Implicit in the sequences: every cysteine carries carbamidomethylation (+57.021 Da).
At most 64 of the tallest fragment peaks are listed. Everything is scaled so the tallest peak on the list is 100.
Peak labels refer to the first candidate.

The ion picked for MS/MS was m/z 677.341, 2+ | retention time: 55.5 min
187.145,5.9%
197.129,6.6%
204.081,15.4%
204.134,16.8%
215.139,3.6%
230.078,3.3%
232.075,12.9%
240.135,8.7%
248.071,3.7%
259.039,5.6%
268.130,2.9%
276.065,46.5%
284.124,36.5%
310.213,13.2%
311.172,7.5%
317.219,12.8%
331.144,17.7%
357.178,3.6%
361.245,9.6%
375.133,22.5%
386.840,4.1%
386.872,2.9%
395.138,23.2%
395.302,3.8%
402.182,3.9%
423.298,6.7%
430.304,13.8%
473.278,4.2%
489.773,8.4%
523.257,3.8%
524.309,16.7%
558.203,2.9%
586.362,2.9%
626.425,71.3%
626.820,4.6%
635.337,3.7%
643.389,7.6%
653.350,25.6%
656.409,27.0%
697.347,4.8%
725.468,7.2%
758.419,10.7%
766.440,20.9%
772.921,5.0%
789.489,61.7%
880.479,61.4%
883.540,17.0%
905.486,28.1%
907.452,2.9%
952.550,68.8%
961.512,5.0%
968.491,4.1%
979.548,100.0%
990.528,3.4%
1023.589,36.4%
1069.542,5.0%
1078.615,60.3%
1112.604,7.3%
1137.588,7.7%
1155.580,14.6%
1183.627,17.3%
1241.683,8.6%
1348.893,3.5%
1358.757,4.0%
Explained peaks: y3 +TLK = 361.245 | y4 +Y = 524.309 | y5 +E = 653.350 | y6 +I = 766.440 | y7 +N = 880.479 | y8 +V = 979.548 | y9 +V = 1078.615 | b2 +DC = 276.065 | b3 +V = 375.133 | y5-H2O = 635.337 | a2 = 248.071 | internal-NIE = 357.178
Top hit: DCVVNIEYTLK [99%]
Modifications: only the fixed ones
Molecular formula: C59H96N14O20S
Theoretical neutral mass: 1352.6646 Da
Share of listed intensity explained: 35%
Cleavages seen: 7 of 10
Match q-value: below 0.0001
Protein: Peptidyl-prolyl cis-trans isomerase (slyD, A0A0B7GZK9)
Location: 6-16
Observed mass: 1352.667 Da
Residues whose order the peaks leave open: D1-C2, T9-K11

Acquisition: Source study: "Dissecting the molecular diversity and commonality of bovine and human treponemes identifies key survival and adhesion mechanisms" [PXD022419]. Sample conditions: organism: Treponema phagedenis; material: cell pellet. The proteins were cleaved with trypsin. The experiment used Q Exactive as its mass spectrometer.